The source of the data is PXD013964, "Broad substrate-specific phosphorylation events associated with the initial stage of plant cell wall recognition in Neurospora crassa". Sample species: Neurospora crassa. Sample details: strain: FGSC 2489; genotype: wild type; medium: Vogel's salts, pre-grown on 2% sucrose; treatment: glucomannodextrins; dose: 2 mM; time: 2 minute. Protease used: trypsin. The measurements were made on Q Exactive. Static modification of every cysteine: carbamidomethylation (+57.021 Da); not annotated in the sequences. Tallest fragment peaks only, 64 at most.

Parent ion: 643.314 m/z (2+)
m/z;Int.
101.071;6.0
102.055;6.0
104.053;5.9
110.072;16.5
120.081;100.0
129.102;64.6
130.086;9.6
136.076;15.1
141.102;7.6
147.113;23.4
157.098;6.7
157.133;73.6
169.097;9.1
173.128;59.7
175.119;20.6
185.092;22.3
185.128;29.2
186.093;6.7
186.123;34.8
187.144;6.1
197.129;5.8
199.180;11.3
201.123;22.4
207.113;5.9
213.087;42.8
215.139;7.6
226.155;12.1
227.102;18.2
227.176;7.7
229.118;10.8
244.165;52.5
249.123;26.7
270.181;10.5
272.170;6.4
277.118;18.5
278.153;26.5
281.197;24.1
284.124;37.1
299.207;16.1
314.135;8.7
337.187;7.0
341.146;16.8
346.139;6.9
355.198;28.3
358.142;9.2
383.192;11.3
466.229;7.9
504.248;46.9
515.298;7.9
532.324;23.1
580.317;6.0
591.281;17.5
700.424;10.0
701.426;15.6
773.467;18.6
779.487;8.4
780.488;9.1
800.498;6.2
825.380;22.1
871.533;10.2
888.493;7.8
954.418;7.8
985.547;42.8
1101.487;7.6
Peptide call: AIFESFSPEMK 0.99
Theoretical neutral mass: 1284.6060 Da
Cleavages seen: 7 of 10
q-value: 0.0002
Protein: Hsp90 chaperone protein kinase-targeting subunit (NCU00472, Q7RXX3)
Residues: 408-418
Precursor neutral mass: 1284.613 Da
Annotation: 102.055 imm. E, 104.053 imm. M, 120.081 imm. F, 129.102 y1-H2O, 130.086 y1-NH3, 147.113 y1, 157.133 a2, 185.128 b2, 278.153 y2, 314.135 int(SPE), 358.142 int(PEM), 504.248 y4, 591.281 y5, 825.380 y7, 954.418 y8, 1101.487 y9